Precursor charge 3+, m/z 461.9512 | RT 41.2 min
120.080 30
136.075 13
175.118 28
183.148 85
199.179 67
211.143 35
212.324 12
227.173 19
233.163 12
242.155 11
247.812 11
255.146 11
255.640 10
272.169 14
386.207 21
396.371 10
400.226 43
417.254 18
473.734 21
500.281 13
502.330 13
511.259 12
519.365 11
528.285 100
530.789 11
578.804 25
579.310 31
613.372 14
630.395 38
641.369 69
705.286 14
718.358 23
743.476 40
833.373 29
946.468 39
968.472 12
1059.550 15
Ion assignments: {"175.118": "y1 +R", "272.169": "y2 +P", "400.226": "y3 +Q", "528.285": "y4 +Q", "641.369": "y5 +L", "502.330": "b4", "630.395": "b5 +Q", "743.476": "b6 +I", "255.146": "y2-NH3", "511.259": "y4-NH3", "613.372": "b5-NH3", "199.179": "int. IL-CO", "227.173": "int. IL", "120.080": "Imm-F"}
Best match: KLFLQILQQPR
Assignment confidence: 90%
Mods: none | Chemical formula: C65H110N18O15 | Calculated mass: 1382.8398 Da | Precursor mass error: -5.8 ppm | Matched intensity: 51% | Observed mass: 1382.832 Da

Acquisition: Cleavage enzyme: trypsin. The measurements used Orbitrap Exploris 480 as the mass spectrometer and HCD for fragmentation.